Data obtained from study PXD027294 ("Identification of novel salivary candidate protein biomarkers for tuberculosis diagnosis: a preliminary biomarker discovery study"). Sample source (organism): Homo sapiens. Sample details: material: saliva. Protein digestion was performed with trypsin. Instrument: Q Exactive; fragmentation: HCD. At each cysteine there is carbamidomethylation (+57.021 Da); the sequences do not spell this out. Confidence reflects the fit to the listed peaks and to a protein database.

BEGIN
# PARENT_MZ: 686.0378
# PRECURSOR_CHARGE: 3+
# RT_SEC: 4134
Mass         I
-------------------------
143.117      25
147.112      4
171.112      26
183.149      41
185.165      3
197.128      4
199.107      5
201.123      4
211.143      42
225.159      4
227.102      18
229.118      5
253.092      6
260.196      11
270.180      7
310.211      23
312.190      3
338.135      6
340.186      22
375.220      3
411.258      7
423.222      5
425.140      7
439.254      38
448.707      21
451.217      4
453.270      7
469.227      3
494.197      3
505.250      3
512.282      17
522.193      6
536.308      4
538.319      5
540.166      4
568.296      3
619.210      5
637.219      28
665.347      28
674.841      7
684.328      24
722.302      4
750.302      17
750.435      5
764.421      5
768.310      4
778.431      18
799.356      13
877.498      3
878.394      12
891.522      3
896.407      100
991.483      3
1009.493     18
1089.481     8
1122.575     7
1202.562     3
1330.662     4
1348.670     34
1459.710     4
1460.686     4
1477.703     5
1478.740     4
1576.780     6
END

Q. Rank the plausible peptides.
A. GIVPIVEPEILPDGDHDLK (very high)

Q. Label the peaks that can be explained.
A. a2 at 143.12; y1 at 147.11; b2 at 171.11; internal-PI-CO at 183.15; internal-VP at 197.13; internal-EP-CO at 199.11; internal-VE-CO at 201.12; internal-PI at 211.14; internal-EP at 227.10; internal-VE at 229.12; internal-DH at 253.09; y2 at 260.20; b3 at 270.18; internal-IVP at 310.21; internal-PEI at 340.19; y3 at 375.22; internal-DGDH at 425.14; internal-PIVE at 439.25; y8++ at 448.71; internal-PEIL at 453.27; internal-EPEI at 469.23; y9++ at 505.25; y4 at 512.28; internal-PDGDH at 522.19; internal-PIVEP at 536.31; internal-PDGDHD at 637.22; internal-PIVEPE at 665.35; y12++ at 674.84; y6 at 684.33; y7 at 799.36; y8-H2O at 878.39; y8 at 896.41; y9-H2O at 991.48; y9 at 1009.49; y10 at 1122.58; y12-H2O at 1330.66; y12 at 1348.67; y13-H2O at 1459.71; y13-NH3 at 1460.69; y13 at 1477.70; y14 at 1576.78

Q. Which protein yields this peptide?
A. Fructose-bisphosphate aldolase C (ALDOC, P09972), residues 182 to 200; number of other genes with the same peptide: 1.

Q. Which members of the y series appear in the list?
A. y1, y2, y3, y4, y6, y7, y8, y9, y10, y12, y13 and y14.

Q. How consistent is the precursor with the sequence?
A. The mass error is +1.3 ppm, as the calculated m/z is 686.0369.

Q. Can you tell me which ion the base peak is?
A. The signal at m/z 896.407 is annotated y8: the last 8 residues (PDGDHDLK), charge 1+.